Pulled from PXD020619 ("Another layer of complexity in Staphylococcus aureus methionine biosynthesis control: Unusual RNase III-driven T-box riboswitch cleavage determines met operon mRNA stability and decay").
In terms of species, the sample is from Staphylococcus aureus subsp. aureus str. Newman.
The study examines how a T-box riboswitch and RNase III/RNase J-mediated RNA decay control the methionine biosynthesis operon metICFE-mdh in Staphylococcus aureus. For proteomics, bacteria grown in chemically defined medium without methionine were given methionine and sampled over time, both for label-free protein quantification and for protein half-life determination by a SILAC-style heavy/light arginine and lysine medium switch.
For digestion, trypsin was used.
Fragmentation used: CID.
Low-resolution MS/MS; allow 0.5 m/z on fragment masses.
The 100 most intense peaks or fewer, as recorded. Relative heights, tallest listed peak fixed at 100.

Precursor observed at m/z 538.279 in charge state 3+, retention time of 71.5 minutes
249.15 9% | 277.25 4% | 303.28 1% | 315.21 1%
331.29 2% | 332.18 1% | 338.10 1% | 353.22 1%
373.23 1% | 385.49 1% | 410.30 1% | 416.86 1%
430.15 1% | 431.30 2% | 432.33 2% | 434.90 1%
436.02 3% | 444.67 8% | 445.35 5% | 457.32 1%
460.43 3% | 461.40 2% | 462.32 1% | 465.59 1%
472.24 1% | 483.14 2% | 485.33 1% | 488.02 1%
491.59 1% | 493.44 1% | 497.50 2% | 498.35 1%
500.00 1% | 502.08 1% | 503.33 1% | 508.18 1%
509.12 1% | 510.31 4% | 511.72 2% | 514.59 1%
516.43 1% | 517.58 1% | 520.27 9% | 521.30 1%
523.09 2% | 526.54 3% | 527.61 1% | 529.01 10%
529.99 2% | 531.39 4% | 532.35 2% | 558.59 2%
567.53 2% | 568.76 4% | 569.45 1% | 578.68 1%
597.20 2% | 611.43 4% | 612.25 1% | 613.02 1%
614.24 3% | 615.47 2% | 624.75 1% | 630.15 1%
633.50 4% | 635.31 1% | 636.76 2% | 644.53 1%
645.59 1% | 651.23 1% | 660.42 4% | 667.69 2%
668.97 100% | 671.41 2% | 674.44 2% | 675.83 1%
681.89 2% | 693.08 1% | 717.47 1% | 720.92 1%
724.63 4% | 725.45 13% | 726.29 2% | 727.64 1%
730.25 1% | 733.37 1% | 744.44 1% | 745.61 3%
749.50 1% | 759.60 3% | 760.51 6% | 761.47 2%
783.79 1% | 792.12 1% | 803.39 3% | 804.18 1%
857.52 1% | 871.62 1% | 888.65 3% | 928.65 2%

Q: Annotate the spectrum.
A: 668.97 is y11++ | 725.45 is y12++ | 249.15 is a2+ | 445.35 is b7++ | 633.50 is y10++ | 277.25 is b2+ | 724.63 is y6+ | 611.43 is y5+ | 612.25 is y5+ isotope

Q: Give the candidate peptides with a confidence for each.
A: YLAEHFQLQNVDK(+8.01)
Estimated confidence: 0.99

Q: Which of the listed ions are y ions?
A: y5, y6, y10, y11 and y12.

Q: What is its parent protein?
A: ABC transporter ATP-binding protein (NWMN_1867, A0A0H3K9G3), residues 228 to 240.

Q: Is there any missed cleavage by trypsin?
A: Missed sites: 0.